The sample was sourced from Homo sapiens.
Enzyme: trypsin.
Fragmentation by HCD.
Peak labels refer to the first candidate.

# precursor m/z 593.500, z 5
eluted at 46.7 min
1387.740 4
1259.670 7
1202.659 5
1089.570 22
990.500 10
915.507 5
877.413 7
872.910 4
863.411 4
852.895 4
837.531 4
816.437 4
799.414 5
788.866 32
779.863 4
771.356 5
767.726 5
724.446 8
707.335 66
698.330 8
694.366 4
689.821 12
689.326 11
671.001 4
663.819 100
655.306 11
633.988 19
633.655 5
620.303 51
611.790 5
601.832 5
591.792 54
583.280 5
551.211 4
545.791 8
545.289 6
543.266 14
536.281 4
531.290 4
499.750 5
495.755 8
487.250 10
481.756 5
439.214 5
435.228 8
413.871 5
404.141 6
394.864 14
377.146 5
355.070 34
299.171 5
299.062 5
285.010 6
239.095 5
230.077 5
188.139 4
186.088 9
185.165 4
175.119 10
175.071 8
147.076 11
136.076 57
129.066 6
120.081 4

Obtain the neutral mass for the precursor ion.
2962.464 Da = 5 × (m/z − 1.00728).

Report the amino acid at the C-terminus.
R = arginine.

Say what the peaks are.
* 175.119 = y1
* 435.228 = y6^2+
* 499.750 = y7^2+
* 543.266 = y8^2+
* 591.792 = y9^2+
* 394.864 = y9^3+
* 620.303 = y10^2+
* 413.871 = y10^3+
* 663.819 = y11^2+
* 707.335 = y12^2+
* 788.866 = y13^2+
* 852.895 = y14^2+
* 175.071 = b2
* 404.141 = b4
* 551.211 = b5
* 877.413 = b8
* 439.214 = b8^2+
* 990.500 = b9
* 495.755 = b9^2+
* 1089.570 = b10
* 545.289 = b10^2+
* 1202.659 = b11
* 601.832 = b11^2+
* 1259.670 = b12
* 1387.740 = b13
* 694.366 = b13^2+
* 583.280 = y9-NH3^2+
* 611.790 = y10-NH3^2+
* 655.306 = y11-NH3^2+
* 698.330 = y12-H2O^2+
* 779.863 = y13-H2O^2+
* 536.281 = b10-H2O^2+
* 147.076 = a2
* 186.088 = int(GQ)
* 230.077 = int(ND)
* 299.171 = int(IGQ)
* 377.146 = int(NDF)
* 120.081 = immonium F
* 136.076 = immonium Y
* 545.791 = b10^2+ M+1

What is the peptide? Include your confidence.
SSNDFIGRIVIGQYSSGPSETNHWRR
ID confidence: 0.90
Competing matches: none

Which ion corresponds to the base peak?
The annotation at m/z 663.819 is y11^2+, which stands for the last 11 residues (SGPSETNHWRR), charge 2+.

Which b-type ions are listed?
b2, b4, b5, b8, b9, b10, b11, b12 and b13.

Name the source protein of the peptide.
Synaptotagmin-17 (SYT17, Q9BSW7), residues 417 to 442.

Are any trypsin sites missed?
Yes, 2; the enzyme did not cut after R8 and R25.